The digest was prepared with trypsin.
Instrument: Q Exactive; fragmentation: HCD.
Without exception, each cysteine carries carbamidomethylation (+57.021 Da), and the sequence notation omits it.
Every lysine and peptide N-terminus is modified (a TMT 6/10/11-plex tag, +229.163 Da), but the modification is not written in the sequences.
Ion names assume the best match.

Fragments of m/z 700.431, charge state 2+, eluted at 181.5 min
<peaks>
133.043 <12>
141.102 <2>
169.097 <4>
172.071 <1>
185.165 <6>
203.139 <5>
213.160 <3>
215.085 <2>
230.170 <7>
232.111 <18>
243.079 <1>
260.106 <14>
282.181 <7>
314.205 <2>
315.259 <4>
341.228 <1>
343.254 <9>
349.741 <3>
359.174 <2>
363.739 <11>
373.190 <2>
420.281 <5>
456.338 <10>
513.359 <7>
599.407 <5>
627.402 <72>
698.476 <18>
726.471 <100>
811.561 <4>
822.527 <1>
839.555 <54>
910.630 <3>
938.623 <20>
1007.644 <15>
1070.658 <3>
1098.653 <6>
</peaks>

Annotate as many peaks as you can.
203.139 y2 +LA, 343.254 b1 +L, 456.338 b2 +L, 513.359 b3 +G, 627.402 b4 +N, 726.471 b5 +V, 839.555 b6 +L, 938.623 b7 +V, 1098.653 b8 +C, 822.527 b6-17, 315.259 a1, 599.407 a4, 698.476 a5, 811.561 a6, 910.630 a7, 1070.658 a8, 172.071 int(GN), 185.165 int(VL-28), 213.160 int(VL), 232.111 int(VC-28), 260.106 int(VC), 359.174 int(VCV), 373.190 int(LVC), 133.043 immonium C(cam), 230.170 cleaved tag

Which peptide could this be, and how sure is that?
LLGNVLVCVLA
Confidence: near certain, 99%
Could also be: n/a

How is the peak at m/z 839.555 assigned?
It is b6 at m/z 839.555: the first 6 residues (LLGNVL), charge 1+.

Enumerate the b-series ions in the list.
b1, b2, b3, b4, b5, b6, b7 and b8.